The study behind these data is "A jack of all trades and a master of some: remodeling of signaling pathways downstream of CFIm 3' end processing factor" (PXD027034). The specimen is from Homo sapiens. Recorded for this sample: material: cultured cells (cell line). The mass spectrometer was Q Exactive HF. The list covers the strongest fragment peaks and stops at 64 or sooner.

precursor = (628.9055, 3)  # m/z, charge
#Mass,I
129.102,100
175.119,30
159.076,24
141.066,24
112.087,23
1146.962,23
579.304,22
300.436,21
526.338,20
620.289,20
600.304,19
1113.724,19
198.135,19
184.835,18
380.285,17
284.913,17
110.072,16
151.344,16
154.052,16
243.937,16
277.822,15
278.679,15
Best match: unknown